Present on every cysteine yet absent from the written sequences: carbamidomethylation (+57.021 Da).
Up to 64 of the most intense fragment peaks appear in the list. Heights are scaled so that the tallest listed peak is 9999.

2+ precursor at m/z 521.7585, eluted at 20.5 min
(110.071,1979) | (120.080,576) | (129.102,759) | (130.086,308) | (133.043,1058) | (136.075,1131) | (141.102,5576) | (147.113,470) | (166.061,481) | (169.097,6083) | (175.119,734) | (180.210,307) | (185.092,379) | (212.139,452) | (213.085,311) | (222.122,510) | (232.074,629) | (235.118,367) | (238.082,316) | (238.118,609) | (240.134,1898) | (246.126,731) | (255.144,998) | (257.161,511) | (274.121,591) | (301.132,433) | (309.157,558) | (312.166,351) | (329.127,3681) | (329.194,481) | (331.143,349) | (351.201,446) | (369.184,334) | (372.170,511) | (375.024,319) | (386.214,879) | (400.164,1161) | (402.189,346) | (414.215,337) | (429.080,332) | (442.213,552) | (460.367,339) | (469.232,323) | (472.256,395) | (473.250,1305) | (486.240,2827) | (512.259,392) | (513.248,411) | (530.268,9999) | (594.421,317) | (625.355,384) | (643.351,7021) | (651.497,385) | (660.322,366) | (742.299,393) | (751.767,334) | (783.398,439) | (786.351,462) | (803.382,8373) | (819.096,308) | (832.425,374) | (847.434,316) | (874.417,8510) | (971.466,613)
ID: APACLGSGGPR [99%]
Calculated monoisotopic mass: 1041.5026 Da | Matched intensity: 81% | Neutral mass: 1041.502 Da
Peak labels: 133.04: imm C(cam) | 141.10: a2 | 169.10: b2 | 175.12: y1 | 212.14: a3 | 222.12: b3-H2O | 232.07: AC internal | 240.13: b3 | 246.13: CL-CO internal | 255.14: y2-NH3 | 274.12: CL internal | 312.17: y3-NH3 | 329.13: PAC internal | 329.19: y3 | 331.14: CLG internal | 369.18: y4-NH3 | 372.17: a4 | 386.21: y4 | 400.16: b4 | 442.21: PACL internal | 473.25: y5 | 486.24: y10^2+ | 512.26: y6-H2O | 513.25: b5 | 530.27: y6 | 643.35: y7 | 786.35: y8-NH3 | 803.38: y8 | 874.42: y9 | 971.47: y10

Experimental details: Fragmentation method: HCD. Sample: chemically synthesised peptides.